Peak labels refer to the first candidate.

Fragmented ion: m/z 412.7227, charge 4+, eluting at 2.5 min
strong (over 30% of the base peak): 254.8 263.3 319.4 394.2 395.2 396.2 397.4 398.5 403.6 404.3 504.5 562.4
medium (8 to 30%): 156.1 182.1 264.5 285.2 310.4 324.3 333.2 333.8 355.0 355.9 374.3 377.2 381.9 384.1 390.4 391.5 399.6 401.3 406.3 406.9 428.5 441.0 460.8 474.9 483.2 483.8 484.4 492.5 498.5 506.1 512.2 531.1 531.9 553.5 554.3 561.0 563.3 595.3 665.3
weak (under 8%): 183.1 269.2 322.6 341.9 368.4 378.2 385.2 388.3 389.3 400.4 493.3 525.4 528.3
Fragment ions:
m/z 156.1: y1 +H
m/z 269.2: y2 +I
m/z 525.4: y4 +KK
m/z 263.3: y4^2
m/z 428.5: y7^2 +SQD
m/z 492.5: y8^2 +Q
m/z 561.0: y9^2 +H
m/z 403.6: y10^3 +S
m/z 528.3: b6
m/z 665.3: b7 +H
m/z 333.2: b7^2
m/z 504.5: b10^2 +QSQ
m/z 562.4: b11^2 +D
m/z 388.3: b8-H2O^2
m/z 397.4: y3 or b8^2
Candidates, best first:
1) GGGRISHQSQDKKIH (secure, 99%)
PTMs: none; Molecular formula: C68H114N26O22; Calculated mass: 1646.8601 Da; Mass error: +1.0 ppm; Bond coverage: 8 of 14; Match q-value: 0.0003; Protein match: 14 kDa phosphohistidine phosphatase (PHPT1, Q9NRX4)

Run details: The origin of the sample is Homo sapiens. The sample: method: Orbitrap Fusion Lumos, chymotrypsin digest, CID. Protein digestion was performed with chymotrypsin. Fragmentation was carried out by CID. Fragments were measured at unit resolution, so match them within 0.5 m/z.